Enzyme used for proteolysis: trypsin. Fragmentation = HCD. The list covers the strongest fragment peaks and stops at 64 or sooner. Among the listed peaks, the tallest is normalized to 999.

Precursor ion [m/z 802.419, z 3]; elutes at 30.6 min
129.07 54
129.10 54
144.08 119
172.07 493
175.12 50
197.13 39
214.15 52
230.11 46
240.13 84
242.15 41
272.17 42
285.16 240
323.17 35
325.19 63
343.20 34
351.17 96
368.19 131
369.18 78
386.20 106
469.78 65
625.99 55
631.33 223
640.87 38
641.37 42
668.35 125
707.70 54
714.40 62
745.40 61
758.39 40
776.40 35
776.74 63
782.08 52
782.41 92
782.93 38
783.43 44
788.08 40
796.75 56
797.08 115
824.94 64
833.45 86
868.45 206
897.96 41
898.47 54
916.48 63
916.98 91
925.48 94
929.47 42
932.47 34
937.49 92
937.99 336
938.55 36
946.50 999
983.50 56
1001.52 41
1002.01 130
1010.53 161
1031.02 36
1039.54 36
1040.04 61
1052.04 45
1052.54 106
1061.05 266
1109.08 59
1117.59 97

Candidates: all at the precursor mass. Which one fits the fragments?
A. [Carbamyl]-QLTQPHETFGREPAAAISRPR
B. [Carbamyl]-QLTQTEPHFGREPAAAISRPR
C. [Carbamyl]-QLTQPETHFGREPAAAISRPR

Candidate C, [Carbamyl]-QLTQPETHFGREPAAAISRPR.

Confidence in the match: very high, 99%
Annotation: {"y17++": 946.50, "b1": 172.07, "y17-NH3++": 937.99, "y19++": 1061.05, "b2": 285.16, "y18++": 1010.53, "b3-H2O": 368.19, "y18-NH3++": 1002.01, "a1": 144.08, "precursor-NH3+++ 13C": 797.08, "y19-NH3++": 1052.54, "b3": 386.20, "y20++": 1117.59, "y17-H2O++": 937.49, "y15++": 833.45, "int(PAA)": 240.13, "b3-NH3": 369.18, "y9++": 469.78, "y15-NH3++": 824.94, "int(LTQ-H2O)": 325.19, "y13++": 714.40, "y20+++": 745.40, "y20-NH3++": 1109.08, "precursor-NH3+++": 796.75, "y16++ 13C": 898.47, "y19+++": 707.70, "y1": 175.12, "int(TQ)": 230.11, "y19-H2O++": 1052.04, "y14++ 13C": 783.43, "y2": 272.17, "y12++ 13C": 641.37, "y18-H2O++": 1001.52, "y16++": 897.96, "y14++": 782.93, "y12++": 640.87, "y9": 938.55, "int(LTQ)": 343.20}